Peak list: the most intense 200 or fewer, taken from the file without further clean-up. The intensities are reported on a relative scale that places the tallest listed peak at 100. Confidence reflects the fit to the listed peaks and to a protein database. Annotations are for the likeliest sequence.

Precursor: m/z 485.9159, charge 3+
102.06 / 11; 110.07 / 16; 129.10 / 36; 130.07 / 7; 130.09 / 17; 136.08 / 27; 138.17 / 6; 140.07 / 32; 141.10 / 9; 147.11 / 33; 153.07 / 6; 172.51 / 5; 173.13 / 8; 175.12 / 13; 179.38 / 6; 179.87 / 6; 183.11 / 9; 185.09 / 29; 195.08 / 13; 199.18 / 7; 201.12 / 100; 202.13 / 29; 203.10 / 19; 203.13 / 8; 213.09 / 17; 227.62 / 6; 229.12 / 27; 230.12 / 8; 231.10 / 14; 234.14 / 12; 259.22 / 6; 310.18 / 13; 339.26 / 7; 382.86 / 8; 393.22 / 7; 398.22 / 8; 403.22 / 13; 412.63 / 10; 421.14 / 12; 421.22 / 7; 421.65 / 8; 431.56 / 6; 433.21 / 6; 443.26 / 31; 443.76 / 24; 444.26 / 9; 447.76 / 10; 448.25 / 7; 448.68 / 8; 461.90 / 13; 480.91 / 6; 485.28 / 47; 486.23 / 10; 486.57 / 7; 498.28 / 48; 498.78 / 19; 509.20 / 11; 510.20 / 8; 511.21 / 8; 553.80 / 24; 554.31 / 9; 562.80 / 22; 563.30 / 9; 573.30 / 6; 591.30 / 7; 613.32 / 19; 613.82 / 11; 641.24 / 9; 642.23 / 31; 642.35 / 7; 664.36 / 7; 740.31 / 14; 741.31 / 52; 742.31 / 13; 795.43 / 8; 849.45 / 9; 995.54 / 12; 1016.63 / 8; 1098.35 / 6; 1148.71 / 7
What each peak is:
147.11	y1 +K
310.18	y2 +Y
795.43	y6
398.22	y6++
447.76	y7++ +V
995.54	y8 +T
498.28	y8++
562.80	y9++ +E
613.32	y10++ +T
231.10	b2 +ET
129.10	y1-H2O
130.09	y1-NH3
393.22	y3-H2O
553.80	y9-H2O++
213.09	b2-H2O
102.06	a1
203.10	a2
136.08	immonium Y
498.78	y8++ iso1
563.30	y9++ iso1
613.82	y10++ iso1
Peptide call: ETTETVDRITYK - 99%
PTMs: none; Chemical formula: C62H102N16O24; Share of listed intensity explained: 32%; Backbone bonds with an ion: 7 of 11; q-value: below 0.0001; Protein: Undecaprenyl-diphosphatase (uppP, A0ABM5M0N4); Protein positions: 147-158; Protein's organism: Bacillus atrophaeus; Stretches of unproven order: E1-T2, D7-T10

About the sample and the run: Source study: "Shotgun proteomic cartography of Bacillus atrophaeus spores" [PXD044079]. Source organism: Bacillus atrophaeus ATCC 9372. Peptides were generated by digestion with trypsin. The data come from Q Exactive HF.